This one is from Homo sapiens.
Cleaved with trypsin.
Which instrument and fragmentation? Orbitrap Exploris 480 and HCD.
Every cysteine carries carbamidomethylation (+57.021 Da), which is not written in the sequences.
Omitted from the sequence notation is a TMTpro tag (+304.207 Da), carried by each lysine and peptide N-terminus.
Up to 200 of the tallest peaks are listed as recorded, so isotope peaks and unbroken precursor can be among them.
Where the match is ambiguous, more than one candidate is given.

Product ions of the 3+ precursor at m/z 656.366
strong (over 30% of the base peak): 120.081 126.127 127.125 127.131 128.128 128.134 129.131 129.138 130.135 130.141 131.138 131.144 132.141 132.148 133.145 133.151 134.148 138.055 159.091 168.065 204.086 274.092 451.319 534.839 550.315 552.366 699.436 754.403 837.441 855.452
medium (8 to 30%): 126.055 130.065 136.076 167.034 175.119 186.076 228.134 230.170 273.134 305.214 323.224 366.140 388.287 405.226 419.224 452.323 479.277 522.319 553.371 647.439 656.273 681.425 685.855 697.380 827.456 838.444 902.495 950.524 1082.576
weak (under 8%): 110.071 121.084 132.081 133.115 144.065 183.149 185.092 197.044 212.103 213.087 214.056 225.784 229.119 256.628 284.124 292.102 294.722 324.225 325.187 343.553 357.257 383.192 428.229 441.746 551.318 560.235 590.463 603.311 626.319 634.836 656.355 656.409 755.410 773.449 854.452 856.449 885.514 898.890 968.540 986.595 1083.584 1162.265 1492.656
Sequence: SSAFGTLNWFTK
Estimated confidence: 0.99
Modified residues: only the fixed ones | Formula: C80[13C]14H141N17[15N]4O24 | Theoretical neutral mass: 1966.0809 Da | Intensity explained: 68% | From protein: Anoctamin-6 (ANO6, Q4KMQ2) | Position in protein: 155-166 | Taxon: Homo sapiens | Precursor neutral mass: 1966.076 Da | Stretches of unproven order: S1-S2
Ions assigned:
ion	m/z
imm F	120.081
imm F isotope	121.084
tag reporter	126.127
tag reporter	127.125
tag reporter	127.131
tag reporter	128.128
tag reporter	128.134
tag reporter	129.131
tag reporter	129.138
tag reporter	130.135
tag reporter	130.141
tag reporter	131.138
tag reporter	131.144
tag reporter	132.141
tag reporter	132.148
tag reporter	133.145
tag reporter	133.151
tag reporter	134.148
imm W	159.091
internal LN	228.134
whole tag	305.214
y1	451.319
y1 isotope	452.323
b2	479.277
a3	522.319
b3	550.315
b3 isotope	551.318
y2	552.366
y2 isotope	553.371
y3-H2O	681.425
b4	697.380
y3	699.436
b5	754.403
b5 isotope	755.410
a6	827.456
b6-H2O	837.441
b6-H2O isotope	838.444
b6	855.452
b6 isotope	856.449
y4	885.514
b7-H2O	950.524
b7	968.540
b8	1082.576
b8 isotope	1083.584